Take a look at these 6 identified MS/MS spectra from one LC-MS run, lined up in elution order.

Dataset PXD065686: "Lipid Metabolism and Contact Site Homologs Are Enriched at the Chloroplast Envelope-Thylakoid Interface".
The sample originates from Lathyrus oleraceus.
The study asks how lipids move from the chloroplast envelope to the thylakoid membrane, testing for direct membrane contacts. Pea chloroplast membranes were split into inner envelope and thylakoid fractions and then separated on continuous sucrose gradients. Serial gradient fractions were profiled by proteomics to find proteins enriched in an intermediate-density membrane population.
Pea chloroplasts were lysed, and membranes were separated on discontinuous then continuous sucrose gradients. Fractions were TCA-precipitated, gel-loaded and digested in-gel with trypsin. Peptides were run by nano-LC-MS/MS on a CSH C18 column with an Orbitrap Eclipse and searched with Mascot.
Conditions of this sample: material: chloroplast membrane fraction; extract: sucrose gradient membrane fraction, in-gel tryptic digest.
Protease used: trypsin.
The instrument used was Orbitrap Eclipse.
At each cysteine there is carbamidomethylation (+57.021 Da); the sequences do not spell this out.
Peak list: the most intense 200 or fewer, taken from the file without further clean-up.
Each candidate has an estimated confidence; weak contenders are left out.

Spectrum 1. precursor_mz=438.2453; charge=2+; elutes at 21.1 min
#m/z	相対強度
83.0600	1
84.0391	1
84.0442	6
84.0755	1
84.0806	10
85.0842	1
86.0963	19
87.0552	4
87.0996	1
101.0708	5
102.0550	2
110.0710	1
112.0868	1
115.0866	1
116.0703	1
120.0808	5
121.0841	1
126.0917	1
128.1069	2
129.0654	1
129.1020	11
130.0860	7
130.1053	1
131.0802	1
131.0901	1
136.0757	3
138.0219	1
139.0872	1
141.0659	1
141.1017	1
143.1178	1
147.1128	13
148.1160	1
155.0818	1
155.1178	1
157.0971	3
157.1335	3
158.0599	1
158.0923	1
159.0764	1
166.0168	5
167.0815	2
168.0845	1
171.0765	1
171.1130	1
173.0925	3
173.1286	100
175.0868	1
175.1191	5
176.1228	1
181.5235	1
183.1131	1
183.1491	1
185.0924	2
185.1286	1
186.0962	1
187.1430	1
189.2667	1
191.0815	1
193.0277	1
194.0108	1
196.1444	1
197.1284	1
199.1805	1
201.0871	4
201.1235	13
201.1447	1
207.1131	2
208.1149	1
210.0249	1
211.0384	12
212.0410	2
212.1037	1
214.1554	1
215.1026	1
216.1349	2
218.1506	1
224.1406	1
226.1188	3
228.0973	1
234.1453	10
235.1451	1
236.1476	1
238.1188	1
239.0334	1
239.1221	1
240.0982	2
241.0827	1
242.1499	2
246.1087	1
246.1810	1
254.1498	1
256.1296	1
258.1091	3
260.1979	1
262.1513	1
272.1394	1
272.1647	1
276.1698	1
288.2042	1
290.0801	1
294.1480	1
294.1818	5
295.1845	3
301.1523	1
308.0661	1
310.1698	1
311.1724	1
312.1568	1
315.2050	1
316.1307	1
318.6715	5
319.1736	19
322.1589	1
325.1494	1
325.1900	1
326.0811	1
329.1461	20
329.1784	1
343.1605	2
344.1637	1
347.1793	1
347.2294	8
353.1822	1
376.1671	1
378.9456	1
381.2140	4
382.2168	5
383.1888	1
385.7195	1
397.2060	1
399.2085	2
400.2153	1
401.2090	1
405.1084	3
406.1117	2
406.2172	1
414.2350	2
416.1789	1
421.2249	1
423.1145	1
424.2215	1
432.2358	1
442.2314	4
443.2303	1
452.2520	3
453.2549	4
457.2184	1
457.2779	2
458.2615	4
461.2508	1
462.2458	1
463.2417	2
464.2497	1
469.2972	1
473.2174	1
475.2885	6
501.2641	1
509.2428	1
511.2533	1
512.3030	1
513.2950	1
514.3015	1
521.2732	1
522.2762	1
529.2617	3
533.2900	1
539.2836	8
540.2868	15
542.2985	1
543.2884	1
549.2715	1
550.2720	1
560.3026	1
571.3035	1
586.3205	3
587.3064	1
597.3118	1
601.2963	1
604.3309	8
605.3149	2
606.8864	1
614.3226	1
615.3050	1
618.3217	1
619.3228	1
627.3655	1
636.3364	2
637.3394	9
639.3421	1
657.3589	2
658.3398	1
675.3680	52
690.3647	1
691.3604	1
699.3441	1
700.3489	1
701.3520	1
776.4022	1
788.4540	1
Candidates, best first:
#1 SLAEQISK (0.99)
Mods: none
Matched intensity: 59%
Bonds covered: 7 of 7
Observed mass: 874.476 Da
Order taken from the database: none
Ion assignments:
173.1286 a2
675.3680 y6
329.1461 int(AEQ)
86.0963 imm L/I
201.1235 b2
147.1128 y1
129.1020 y1-H2O
234.1453 y2
84.0806 imm K-NH3
604.3309 y5
347.2294 y3
130.0860 y1-NH3
475.2885 y4
84.0442 imm E-H2O
101.0708 imm Q
442.2314 int(LAEQ)
458.2615 y4-NH3
201.0871 int(AE)
173.0925 int(AE-CO)
258.1091 int(EQ)
529.2617 b5
157.1335 int(LA-CO)
586.3205 y5-H2O
457.2779 y4-H2O
216.1349 y2-H2O
240.0982 int(EQ-H2O)
657.3589 y6-H2O
102.0550 imm E
242.1499 int(QI)
214.1554 int(QI-CO)
185.1286 int(LA)
148.1160 y1 iso1
183.1131 b2-H2O
130.1053 y1-H2O iso1
658.3398 y6-NH3
329.1784 y6-H2O++
788.4540 y7
443.2303 int(LAEQ) iso1
87.0996 imm L/I iso1
254.1498 b3-H2O
131.0901 y1-NH3 iso1
511.2533 b5-H2O
383.1888 b4-H2O
85.0842 imm K-NH3 iso1
587.3064 y5-NH3
501.2641 a5

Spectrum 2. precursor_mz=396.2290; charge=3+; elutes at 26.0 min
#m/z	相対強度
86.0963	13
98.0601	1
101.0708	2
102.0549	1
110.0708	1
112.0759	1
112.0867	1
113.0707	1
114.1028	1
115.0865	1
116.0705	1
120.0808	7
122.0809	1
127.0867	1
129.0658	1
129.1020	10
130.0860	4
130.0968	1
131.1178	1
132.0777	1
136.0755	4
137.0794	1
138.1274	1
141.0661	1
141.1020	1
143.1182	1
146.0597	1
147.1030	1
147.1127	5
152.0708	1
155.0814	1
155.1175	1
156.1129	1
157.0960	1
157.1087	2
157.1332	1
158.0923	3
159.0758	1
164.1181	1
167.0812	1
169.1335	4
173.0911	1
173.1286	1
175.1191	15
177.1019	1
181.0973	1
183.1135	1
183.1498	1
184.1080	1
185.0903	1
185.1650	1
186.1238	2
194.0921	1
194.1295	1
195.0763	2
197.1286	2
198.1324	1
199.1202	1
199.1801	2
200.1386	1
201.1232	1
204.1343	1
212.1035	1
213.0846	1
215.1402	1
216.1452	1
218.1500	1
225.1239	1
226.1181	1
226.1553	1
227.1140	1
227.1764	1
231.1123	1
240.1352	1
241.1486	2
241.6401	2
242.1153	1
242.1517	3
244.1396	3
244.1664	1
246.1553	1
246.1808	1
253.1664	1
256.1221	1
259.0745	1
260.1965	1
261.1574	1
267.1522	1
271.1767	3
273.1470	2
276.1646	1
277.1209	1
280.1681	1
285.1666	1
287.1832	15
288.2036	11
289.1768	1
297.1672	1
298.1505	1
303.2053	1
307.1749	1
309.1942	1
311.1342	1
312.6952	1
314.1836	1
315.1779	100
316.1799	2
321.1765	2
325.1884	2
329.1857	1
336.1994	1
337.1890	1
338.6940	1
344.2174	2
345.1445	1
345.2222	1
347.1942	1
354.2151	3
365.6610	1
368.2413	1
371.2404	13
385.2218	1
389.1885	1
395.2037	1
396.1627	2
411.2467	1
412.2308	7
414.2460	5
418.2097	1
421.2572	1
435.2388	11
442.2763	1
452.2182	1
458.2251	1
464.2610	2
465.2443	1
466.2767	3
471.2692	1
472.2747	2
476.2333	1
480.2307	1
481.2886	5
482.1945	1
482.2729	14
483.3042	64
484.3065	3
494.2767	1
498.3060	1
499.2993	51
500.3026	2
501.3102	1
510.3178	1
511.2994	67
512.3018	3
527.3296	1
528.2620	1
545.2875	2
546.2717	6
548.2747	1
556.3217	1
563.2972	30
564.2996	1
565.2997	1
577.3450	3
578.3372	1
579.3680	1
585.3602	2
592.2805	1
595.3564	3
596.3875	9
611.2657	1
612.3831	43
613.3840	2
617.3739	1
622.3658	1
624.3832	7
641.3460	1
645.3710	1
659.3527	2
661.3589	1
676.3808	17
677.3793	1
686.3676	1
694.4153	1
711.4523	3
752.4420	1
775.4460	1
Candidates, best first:
#1 RSAPVLQM[Oxidation]IR (0.99)
Mods: oxidation on M8
Matched intensity: 75%
Bonds covered: 8 of 9
Observed mass: 1185.665 Da
Order taken from the database: R1-S2
Ion assignments:
315.1779 b3
511.2994 b5
483.3042 a5
499.2993 y4-CH4SO
612.3831 y5-CH4SO
563.2972 y4
676.3808 y5
287.1832 a3
175.1191 y1
371.2404 y3-CH4SO
86.0963 imm L/I
435.2388 y3
288.2036 y2
596.3875 a6
412.2308 b4
624.3832 b6
546.2717 y4-NH3
169.1335 int(PV-CO)
242.1517 int(LQ)
271.1767 y2-NH3
512.3018 b5 iso1
158.0923 b3++
484.3065 a5 iso1
244.1396 b2
711.4523 y6-CH4SO
659.3527 y5-NH3
500.3026 y4-CH4SO iso1
197.1286 int(PV)
316.1799 b3 iso1
101.0708 imm Q
472.2747 y8++
613.3840 y5-CH4SO iso1
157.1087 y1-H2O
545.2875 y4-H2O
227.1140 b2-NH3
564.2996 y4 iso1
752.4420 b7
775.4460 y6
298.1505 b3-NH3
338.6940 y5++
297.1672 b3-H2O
494.2767 b5-NH3
112.0867 imm R-NH3
418.2097 y3-NH3
677.3793 y5 iso1
312.6952 b6++
389.1885 int(LQM[Oxidation])
159.0758 int(SA)
198.1324 int(PV) iso1
501.3102 y4-CH4SO iso2
141.0661 int(SA-H2O)

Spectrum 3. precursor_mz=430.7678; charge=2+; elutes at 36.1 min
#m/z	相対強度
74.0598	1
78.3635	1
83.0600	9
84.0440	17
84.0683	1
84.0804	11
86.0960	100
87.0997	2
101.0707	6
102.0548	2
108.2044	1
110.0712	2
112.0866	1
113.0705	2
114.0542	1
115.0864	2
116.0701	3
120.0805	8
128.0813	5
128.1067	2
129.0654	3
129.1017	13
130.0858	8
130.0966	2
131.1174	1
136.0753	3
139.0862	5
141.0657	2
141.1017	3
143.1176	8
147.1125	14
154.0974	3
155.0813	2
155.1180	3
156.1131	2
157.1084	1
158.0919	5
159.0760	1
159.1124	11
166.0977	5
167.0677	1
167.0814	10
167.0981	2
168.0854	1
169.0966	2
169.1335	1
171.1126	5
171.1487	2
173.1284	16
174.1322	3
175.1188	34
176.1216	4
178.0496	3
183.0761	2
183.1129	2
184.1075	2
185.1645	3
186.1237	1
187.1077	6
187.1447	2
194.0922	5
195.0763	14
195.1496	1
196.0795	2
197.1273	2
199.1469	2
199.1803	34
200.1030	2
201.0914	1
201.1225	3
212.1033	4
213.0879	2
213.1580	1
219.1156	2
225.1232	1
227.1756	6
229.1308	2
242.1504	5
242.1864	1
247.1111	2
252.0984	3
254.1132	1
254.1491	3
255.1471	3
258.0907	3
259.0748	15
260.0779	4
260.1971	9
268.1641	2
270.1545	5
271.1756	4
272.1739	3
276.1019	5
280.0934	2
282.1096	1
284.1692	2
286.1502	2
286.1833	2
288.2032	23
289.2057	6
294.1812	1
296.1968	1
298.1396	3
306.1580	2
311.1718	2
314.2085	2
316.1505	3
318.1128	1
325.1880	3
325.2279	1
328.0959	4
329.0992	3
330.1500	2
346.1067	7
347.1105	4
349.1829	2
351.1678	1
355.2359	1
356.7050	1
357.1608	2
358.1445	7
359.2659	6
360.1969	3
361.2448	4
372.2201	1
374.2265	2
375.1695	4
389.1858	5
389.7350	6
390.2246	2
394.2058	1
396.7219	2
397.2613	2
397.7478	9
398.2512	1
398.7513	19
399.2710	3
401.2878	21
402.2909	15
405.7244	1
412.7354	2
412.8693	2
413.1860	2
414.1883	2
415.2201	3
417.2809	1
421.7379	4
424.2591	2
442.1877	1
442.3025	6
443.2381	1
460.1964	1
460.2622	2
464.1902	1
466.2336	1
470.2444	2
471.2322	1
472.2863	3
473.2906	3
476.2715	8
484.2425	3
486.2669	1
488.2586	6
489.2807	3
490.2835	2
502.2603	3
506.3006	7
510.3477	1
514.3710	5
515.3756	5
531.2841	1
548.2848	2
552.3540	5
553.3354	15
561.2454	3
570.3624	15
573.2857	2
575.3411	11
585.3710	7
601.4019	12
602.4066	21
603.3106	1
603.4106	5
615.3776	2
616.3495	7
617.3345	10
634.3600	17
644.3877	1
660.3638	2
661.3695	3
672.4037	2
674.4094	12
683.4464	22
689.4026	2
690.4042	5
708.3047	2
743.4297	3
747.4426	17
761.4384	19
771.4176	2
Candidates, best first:
#1 ILQM[Oxidation]VLK (0.99)
Mods: oxidation on M4
Matched intensity: 32%
Bonds covered: 6 of 6
Observed mass: 859.521 Da
Order taken from the database: none
Ion assignments:
86.0960 imm L/I
199.1803 a2
683.4464 y6-CH4SO
84.0440 imm Q-NH3
747.4426 y6
634.3600 y5
570.3624 y5-CH4SO
147.1125 y1
129.1017 y1-H2O
84.0804 imm K-NH3
617.3345 y5-NH3
260.1971 y2
130.0858 y1-NH3
506.3006 y4
227.1756 b2
101.0707 imm Q
359.2659 y3
442.3025 y4-CH4SO
389.1858 int(LQM[Oxidation])
375.1695 int(QM[Oxidation]V)
360.1969 int(M[Oxidation]VL)
87.0997 imm L/I iso1
374.2265 y6++
355.2359 b3
242.1864 y2-H2O
Likely co-fragmented peptide: VSVVDTIK/2 at m/z 430.76, with b2 187.1077, y3 361.2448, y4 476.2715, y5 575.3411, y6 674.4094, y7 761.4384

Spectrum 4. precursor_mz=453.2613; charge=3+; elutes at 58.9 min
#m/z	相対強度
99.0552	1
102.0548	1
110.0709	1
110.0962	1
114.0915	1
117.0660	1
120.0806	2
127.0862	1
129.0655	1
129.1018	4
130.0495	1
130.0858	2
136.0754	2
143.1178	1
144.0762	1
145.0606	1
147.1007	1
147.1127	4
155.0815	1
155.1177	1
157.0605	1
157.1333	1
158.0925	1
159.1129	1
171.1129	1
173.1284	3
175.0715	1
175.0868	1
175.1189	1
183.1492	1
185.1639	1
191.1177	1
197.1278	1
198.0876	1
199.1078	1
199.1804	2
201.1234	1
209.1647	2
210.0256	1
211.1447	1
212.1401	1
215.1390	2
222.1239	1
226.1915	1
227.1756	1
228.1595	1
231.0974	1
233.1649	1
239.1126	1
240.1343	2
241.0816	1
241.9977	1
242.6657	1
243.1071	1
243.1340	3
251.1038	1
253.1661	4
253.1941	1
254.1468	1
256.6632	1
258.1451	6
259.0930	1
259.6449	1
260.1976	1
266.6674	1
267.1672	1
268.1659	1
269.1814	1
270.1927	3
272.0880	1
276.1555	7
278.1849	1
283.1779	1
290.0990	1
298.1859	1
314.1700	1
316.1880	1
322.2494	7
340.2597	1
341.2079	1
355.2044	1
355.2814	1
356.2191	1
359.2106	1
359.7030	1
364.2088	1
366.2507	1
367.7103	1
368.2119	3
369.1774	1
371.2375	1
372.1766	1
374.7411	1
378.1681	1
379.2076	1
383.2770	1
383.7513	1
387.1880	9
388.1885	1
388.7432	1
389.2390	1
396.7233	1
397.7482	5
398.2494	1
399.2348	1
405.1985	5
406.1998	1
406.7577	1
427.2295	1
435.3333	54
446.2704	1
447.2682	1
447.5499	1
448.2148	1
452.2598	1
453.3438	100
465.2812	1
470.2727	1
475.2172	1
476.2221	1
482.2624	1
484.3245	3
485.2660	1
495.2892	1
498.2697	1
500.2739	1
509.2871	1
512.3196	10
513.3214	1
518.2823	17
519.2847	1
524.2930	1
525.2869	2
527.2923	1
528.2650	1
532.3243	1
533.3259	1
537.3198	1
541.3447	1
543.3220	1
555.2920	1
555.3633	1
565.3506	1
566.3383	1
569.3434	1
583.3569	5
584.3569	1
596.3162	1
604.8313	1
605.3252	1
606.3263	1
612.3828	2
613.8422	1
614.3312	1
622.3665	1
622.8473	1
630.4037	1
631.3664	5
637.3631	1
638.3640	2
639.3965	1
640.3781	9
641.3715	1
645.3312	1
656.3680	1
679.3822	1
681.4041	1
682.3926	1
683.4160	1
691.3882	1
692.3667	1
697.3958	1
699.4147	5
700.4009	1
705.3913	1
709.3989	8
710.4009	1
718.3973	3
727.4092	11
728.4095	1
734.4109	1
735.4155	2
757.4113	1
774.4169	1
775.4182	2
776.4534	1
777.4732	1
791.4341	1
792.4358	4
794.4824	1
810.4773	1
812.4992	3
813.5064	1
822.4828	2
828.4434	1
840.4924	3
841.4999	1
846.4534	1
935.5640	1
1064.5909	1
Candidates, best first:
#1 IRLEAGSLLEEK (0.99)
Mods: none
Matched intensity: 42%
Bonds covered: 11 of 11
Observed mass: 1356.762 Da
Order taken from the database: none
Ion assignments:
518.2823 y4
727.4092 b7
512.3196 b4
640.3781 b6
387.1880 y3-H2O
709.3989 b7-H2O
276.1555 y2
258.1451 y2-H2O
405.1985 y3
631.3664 y5
583.3569 b5
699.4147 a7
129.1018 y1-H2O
147.1127 y1
253.1661 b2-NH3
173.1284 int(SL-CO)
840.4924 b8
243.1340 int(LE)
270.1927 b2
718.3973 y6
484.3245 a4
812.4992 a8
130.0858 y1-NH3
215.1390 int(LE-CO)
775.4182 y7
612.3828 a6
199.1804 int(LL-CO)
822.4828 b8-H2O
555.3633 a5
757.4113 y7-H2O
383.2770 b3
256.6632 b4++
399.2348 int(RLE)
201.1234 int(SL)
372.1766 int(LEE)
227.1756 int(LL)
728.4095 b7 iso1
102.0548 imm E
613.8422 y11-H2O++
379.2076 y7-H2O++
259.6449 y4++
710.4009 b7-H2O iso1
513.3214 b4 iso1
259.0930 int(EE)
519.2847 y4 iso1
846.4534 y8
500.2739 y4-H2O
622.3665 b6-H2O
355.2044 b7-H2O++
828.4434 y8-H2O
129.0655 int(AG)
356.2191 int(LLE)
470.2727 int(RLEA)
355.2814 a3
495.2892 b4-NH3
364.2088 b7++
622.8473 y11++
366.2507 b3-NH3
231.0974 int(EE-CO)
283.1779 b5-H2O++
316.1880 y5++
145.0606 int(GS)
241.0816 int(EE-H2O)
584.3569 b5 iso1
935.5640 b9-H2O
813.5064 a8 iso1
388.1885 y3-H2O iso1
127.0862 b2-NH3++
565.3506 b5-H2O
406.1998 y3 iso1
314.1700 int(LEA)
359.7030 y6++
841.4999 b8 iso1
117.0660 int(GS-CO)

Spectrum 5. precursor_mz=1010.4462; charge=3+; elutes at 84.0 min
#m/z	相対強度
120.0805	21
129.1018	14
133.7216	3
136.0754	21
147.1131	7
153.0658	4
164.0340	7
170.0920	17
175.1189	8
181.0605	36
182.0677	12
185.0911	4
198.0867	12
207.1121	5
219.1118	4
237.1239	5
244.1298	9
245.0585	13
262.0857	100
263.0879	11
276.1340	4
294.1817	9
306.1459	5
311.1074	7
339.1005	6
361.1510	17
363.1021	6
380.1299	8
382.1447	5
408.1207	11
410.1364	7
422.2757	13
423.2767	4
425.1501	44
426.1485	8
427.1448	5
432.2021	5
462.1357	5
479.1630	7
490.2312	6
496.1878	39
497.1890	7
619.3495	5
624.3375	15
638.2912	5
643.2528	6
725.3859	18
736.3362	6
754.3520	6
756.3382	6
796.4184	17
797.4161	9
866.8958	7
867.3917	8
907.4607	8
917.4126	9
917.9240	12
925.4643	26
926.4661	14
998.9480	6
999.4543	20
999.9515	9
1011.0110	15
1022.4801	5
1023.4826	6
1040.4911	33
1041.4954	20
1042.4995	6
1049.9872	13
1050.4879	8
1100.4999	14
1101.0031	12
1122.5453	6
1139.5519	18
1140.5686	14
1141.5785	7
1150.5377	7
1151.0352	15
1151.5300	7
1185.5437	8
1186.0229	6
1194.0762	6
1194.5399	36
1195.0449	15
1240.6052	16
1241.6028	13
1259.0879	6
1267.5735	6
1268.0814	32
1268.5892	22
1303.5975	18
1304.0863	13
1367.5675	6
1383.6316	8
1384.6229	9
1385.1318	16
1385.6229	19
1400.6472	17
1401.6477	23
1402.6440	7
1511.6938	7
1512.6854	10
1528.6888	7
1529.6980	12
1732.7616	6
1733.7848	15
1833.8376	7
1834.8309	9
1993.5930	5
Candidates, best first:
#1 NM[Oxidation]YAFSTTTYTGFQCTVDEATSDKFK (0.99)
Mods: oxidation on M2
Matched intensity: 62%
Bonds covered: 20 of 25
Observed mass: 3028.317 Da
Order taken from the database: N1-M2, G12-F13, S22-D23
Ion assignments:
262.0857 b2
425.1501 b3
496.1878 b4
1040.4911 y9
925.4643 y8
1401.6477 y12 iso1
136.0754 imm Y
120.0805 imm F
1041.4954 y9 iso1
1385.6229 y24++ iso2
1139.5519 y10
725.3859 y6
796.4184 y7
361.1510 b3-CH4SO
1400.6472 y12
1240.6052 y11
1385.1318 y24++ iso1
624.3375 y5
1151.0352 y20++ iso1
926.4661 y8 iso1
129.1018 y1-H2O
1241.6028 y11 iso1
245.0585 b2-NH3
422.2757 y3
1529.6980 y13 iso1
198.0867 b2-CH4SO
263.0879 b2 iso1
408.1207 b3-NH3
1834.8309 y16 iso1
917.4126 y16++
1384.6229 y24++
294.1817 y2
244.1298 int(DK)
797.4161 y7 iso1
867.3917 y15++ iso1
1185.5437 y21-NH3++
1383.6316 y12-NH3
907.4607 y8-H2O
1402.6440 y12 iso2
497.1890 b4 iso1
147.1131 y1
311.1074 int(M[Oxidation]Y)
1150.5377 y20++
1528.6888 y13
866.8958 y15++
1833.8376 y16
1151.5300 y20++ iso2
479.1630 b4-NH3
1267.5735 y22++
998.9480 y17++
1042.4995 y9 iso2
1122.5453 y10-NH3
756.3382 y13-NH3++
643.2528 b5
1023.4826 y9-H2O iso1
1732.7616 y15
1022.4801 y9-H2O
382.1447 int(M[Oxidation]YA)
306.1459 int(AFS)
423.2767 y3 iso1
276.1340 int(FQ)
219.1118 int(AF)

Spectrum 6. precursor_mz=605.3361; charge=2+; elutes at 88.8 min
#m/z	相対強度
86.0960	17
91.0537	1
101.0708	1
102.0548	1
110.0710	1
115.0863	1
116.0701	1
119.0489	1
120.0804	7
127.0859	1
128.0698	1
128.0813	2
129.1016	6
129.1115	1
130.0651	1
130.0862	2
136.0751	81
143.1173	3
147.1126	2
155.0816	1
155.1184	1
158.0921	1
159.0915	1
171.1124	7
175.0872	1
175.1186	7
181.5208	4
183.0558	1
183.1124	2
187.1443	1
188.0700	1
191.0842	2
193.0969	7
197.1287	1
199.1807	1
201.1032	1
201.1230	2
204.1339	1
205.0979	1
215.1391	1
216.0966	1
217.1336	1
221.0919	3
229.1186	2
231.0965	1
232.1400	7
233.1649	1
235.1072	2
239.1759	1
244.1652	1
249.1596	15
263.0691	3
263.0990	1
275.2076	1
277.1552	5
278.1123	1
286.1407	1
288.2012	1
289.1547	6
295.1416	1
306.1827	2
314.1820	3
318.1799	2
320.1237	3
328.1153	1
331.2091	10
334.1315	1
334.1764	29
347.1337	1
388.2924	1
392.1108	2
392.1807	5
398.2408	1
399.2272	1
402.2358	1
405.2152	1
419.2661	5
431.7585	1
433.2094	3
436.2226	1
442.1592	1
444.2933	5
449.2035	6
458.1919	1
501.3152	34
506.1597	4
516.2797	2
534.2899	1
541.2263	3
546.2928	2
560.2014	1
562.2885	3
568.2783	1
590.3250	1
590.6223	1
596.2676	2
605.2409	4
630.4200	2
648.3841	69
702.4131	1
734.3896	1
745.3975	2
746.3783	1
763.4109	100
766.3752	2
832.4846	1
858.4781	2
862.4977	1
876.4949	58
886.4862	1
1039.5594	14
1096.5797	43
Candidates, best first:
#1 IGYLDFGIVGR (0.99)
Mods: none
Matched intensity: 83%
Bonds covered: 10 of 10
Observed mass: 1208.658 Da
Order taken from the database: none
Ion assignments:
763.4109 y7
136.0751 imm Y
648.3841 y6
876.4949 y8
1096.5797 y10
501.3152 y5
334.1764 b3
86.0960 imm L/I
249.1596 int(YL-CO)
1039.5594 y9
331.2091 y3
171.1124 b2
193.0969 int(GY-CO)
232.1400 y2
175.1186 y1
120.0804 imm F
449.2035 int(GYLD)
277.1552 int(YL)
392.1807 int(YLD)
444.2933 y4
433.2094 int(LDFG)
221.0919 int(GY)
143.1173 a2
320.1237 int(DFG)
562.2885 b5
314.1820 y3-NH3
201.1230 int(LD-CO)
229.1186 int(LD)
766.3752 b7
306.1827 a3
318.1799 int(FGI)
858.4781 y8-H2O
745.3975 y7-H2O
158.0921 y1-NH3
746.3783 y7-NH3
205.0979 int(FG)
534.2899 a5